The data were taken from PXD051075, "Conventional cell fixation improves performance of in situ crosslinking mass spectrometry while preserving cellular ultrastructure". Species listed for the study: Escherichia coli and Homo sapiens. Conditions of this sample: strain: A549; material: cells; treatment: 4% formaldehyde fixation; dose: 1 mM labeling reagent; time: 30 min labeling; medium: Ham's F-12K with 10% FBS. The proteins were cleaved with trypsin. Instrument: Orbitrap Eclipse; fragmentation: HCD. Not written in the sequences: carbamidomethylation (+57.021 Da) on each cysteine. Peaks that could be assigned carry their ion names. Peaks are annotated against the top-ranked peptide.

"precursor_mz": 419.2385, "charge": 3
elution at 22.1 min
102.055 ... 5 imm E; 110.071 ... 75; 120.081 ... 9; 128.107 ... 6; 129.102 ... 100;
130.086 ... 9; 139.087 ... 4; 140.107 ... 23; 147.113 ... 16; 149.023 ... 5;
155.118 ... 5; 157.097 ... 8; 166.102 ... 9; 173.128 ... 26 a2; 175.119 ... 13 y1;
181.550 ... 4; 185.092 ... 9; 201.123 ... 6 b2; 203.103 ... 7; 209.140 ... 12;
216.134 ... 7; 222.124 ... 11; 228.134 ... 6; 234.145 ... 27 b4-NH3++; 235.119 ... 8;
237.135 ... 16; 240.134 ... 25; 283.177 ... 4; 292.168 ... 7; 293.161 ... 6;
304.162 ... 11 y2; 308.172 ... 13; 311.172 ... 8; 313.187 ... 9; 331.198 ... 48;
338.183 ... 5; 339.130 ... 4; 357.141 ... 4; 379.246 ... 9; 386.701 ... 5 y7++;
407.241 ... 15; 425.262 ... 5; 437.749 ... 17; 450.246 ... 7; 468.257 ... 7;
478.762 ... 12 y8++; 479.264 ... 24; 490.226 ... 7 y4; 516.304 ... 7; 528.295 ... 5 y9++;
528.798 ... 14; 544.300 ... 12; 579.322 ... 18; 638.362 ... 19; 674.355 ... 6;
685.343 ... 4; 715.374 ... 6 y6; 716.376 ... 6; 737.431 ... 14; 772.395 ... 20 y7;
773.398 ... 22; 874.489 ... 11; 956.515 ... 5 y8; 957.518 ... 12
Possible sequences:
* VTVK[Propionyl]GPKGEER (prob. 0.90)
Chemical formula: C54H94N16O18 | Calculated monoisotopic mass: 1254.6932 Da | Mass error: +0.4 ppm | Matched intensity: 17% | From protein: Filamin-A (FLNA, P21333) | Protein's organism: Homo sapiens | Order taken from the database: V1-T2, P6-K7, G8-E9